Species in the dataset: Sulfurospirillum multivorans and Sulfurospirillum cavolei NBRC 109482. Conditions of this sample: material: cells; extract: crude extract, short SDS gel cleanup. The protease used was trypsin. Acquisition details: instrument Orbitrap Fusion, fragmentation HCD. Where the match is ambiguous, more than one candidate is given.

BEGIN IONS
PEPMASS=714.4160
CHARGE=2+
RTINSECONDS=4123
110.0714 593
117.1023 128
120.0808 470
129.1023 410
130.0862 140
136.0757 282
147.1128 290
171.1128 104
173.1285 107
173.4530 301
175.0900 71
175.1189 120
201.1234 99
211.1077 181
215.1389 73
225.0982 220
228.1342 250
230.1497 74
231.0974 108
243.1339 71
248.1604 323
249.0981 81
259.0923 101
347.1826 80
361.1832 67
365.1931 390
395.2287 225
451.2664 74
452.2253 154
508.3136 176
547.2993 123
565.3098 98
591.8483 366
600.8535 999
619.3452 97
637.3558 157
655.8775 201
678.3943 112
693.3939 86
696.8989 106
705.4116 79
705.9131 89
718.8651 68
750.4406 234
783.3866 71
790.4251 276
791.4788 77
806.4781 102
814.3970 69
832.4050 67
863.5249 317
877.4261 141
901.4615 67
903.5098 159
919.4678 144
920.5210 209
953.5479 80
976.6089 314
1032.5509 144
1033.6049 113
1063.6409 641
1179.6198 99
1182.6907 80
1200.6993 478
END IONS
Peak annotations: 147.1128: y1+ +K | 248.1604: y2+ +T | 395.2287: y3+ +F | 508.3136: y4+ +L | 637.3558: y5+ +E | 750.4406: y6+ +L | 863.5249: y7+ +L | 976.6089: y8+ +I | 1063.6409: y9+ +S | 1200.6993: y10+ +H | 600.8535: y10++ | 228.1342: b2+ +VQ | 365.1931: b3+ +H | 452.2253: b4+ +S | 565.3098: b5+ +I | 678.3943: b6+ +L | 791.4788: b7+ +L | 920.5210: b8+ +E | 1033.6049: b9+ +L | 129.1023: y1-H2O+ | 130.0862: y1-NH3+ | 230.1497: y2-H2O+ | 619.3452: y5-H2O+ | 1182.6907: y10-H2O+ | 591.8483: y10-H2O++ | 655.8775: y11-H2O++ | 211.1077: b2-NH3+ | 347.1826: b3-H2O+ | 547.2993: b5-H2O+ | 705.4116: prec-H2O++ | 173.1285: internal SI-CO | 201.1234: internal SI | 215.1389: internal LE-CO | 225.0982: internal HS | 243.1339: internal LE | 451.2664: internal HSIL | 110.0714: imm. H | 120.0808: imm. F | 705.9131: prec-H2O++ iso1
Candidates, best first:
* VQHSILLELFTK (99%)
PTMs: none | Formula: C67H110N16O18 | Theoretical neutral mass: 1426.8184 Da | Explained intensity: 75% | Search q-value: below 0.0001 | Protein: Acetylglutamate kinase (argB, A0AA86ANW1) | Position in protein: 263-274 | Protein's organism: Sulfurospirillum multivorans